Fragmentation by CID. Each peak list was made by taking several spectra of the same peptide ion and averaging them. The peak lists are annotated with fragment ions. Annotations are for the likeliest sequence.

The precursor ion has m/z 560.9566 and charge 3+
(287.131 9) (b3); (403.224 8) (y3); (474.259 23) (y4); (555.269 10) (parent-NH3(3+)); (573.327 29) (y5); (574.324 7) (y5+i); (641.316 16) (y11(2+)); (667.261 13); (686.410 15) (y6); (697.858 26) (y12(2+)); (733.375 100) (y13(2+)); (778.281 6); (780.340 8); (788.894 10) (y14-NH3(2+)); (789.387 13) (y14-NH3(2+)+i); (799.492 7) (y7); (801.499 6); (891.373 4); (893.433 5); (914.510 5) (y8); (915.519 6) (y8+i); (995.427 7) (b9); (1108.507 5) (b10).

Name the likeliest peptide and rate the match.
SQAIDDHDLLVAIDR [very strong]

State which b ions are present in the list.
b3, b9 and b10.

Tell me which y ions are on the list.
y3, y4, y5, y6, y7, y8, y11, y12 and y13.

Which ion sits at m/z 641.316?
The ion at m/z 641.316 is y11(2+), corresponding to the last 11 residues (DDHDLLVAIDR), charge 2+.

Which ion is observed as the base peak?
Identity of m/z 733.375: y13(2+) - the last 13 residues (AIDDHDLLVAIDR), charge 2+.